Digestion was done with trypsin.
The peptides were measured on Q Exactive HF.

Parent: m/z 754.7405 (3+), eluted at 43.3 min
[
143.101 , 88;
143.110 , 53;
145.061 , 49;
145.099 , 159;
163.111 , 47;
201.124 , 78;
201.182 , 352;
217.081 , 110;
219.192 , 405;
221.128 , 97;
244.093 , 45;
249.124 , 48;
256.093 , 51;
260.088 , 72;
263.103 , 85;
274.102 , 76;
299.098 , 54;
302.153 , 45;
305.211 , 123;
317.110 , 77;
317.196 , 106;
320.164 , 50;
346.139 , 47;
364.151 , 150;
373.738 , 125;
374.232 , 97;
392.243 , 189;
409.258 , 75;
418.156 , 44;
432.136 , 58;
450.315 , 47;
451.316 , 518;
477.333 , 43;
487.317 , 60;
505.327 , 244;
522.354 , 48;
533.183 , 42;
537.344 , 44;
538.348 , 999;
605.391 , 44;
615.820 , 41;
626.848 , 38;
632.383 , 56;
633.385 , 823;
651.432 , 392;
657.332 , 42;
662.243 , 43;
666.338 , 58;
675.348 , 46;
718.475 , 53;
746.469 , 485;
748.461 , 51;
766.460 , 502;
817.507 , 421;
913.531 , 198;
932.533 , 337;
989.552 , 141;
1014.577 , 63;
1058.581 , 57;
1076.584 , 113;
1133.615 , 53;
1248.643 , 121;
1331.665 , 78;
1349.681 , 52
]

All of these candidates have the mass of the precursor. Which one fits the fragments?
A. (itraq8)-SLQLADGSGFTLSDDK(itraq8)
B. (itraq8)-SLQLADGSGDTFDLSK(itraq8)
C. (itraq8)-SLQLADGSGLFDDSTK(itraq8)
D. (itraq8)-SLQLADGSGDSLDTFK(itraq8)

B
b and y ions that find a matching peak: 10 for A, 17 for B, 10 for C and 12 for D.

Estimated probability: 99%
Annotation:
145.06  internal-GS
201.12  internal-LS
217.08  internal-DT
221.13  internal-TF-CO
244.09  internal-ADG
249.12  internal-TF
256.09  internal-GDT-H2O
260.09  internal-DGS
263.10  internal-FD
274.10  internal-GDT
305.21  cleaved tag
317.11  internal-DGSG
346.14  internal-DTF-H2O
364.15  internal-DTF
392.24  b1
451.32  y1
477.33  a2
487.32  b2-H2O
505.33  b2
538.35  y2
605.39  a3
633.39  b3
651.43  y3
657.33  y10-NH3++
718.48  a4
746.47  b4
766.46  y4
817.51  b5
913.53  y5
932.53  b6
989.55  b7
1014.58  y6
1058.58  b8-H2O
1076.58  b8
1133.62  b9
1248.64  b10
1331.67  b11-H2O
1349.68  b11